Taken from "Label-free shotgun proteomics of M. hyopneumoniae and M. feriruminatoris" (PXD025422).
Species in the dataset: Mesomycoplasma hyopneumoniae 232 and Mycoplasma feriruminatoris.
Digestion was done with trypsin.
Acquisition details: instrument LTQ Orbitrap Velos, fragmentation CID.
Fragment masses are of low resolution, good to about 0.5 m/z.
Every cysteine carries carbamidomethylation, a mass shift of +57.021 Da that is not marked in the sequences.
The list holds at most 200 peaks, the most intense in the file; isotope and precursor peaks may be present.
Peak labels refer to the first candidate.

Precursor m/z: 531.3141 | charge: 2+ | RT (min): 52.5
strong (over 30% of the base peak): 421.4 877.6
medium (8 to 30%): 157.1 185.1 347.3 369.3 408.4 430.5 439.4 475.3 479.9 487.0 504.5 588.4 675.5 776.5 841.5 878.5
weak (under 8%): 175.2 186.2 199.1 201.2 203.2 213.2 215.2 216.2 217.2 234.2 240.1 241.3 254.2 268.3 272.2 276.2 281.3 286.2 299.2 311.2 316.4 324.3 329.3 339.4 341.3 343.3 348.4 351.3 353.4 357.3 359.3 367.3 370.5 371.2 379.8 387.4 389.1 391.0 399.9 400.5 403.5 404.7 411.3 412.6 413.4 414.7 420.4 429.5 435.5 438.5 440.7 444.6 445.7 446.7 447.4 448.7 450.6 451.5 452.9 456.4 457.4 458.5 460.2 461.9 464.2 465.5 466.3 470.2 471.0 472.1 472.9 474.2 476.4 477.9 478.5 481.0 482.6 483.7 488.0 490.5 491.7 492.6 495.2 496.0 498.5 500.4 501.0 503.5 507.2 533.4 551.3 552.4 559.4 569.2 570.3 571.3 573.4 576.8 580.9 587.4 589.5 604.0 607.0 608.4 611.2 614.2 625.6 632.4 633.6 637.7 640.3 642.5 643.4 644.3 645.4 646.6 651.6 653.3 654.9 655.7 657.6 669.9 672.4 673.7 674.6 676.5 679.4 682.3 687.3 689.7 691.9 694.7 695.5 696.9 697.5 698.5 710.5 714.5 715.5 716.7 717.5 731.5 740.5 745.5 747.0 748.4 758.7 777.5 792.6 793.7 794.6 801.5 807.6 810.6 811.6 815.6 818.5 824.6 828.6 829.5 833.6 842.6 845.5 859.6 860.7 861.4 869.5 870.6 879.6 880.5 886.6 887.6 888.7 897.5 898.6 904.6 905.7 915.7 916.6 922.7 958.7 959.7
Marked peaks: 234.2 is y2, 347.3 is y3, 475.3 is y4, 588.4 is y5, 675.5 is y6, 776.5 is y7, 877.6 is y8, 439.4 is y8^2+, 496.0 is y9^2+, 185.1 is b2, 286.2 is b3, 474.2 is b5, 587.4 is b6, 715.5 is b7, 828.6 is b8, 915.7 is b9, 859.6 is y8-H2O, 430.5 is y8-H2O^2+, 487.0 is y9-H2O^2+, 369.3 is b4-H2O, 456.4 is b5-H2O, 697.5 is b7-H2O, 810.6 is b8-H2O, 897.5 is b9-H2O, 157.1 is a2, 887.6 is a9, 370.5 is b4-H2O iso1, 476.4 is y4 iso1, 589.5 is y5 iso1, 676.5 is y6 iso1, 698.5 is b7-H2O iso1, 716.7 is b7 iso1, 777.5 is y7 iso1, 811.6 is b8-H2O iso1, 829.5 is b8 iso1, 860.7 is y8-H2O iso1, 878.5 is y8 iso1, 898.6 is b9-H2O iso1, 916.6 is b9 iso1
Proposed peptide: AITTSLQLSK
Probability correct: 99%
Not ruled out: none found
Modified residues: none
Formula: C46H84N12O16
Mass error: +0.8 ppm
Protein: Ribonucleoside-diphosphate reductase (nrdE, Q601P3)
Location: 194-203
Protein's organism: Mesomycoplasma hyopneumoniae
Measured neutral mass: 1060.614 Da
Stretches of unproven order: none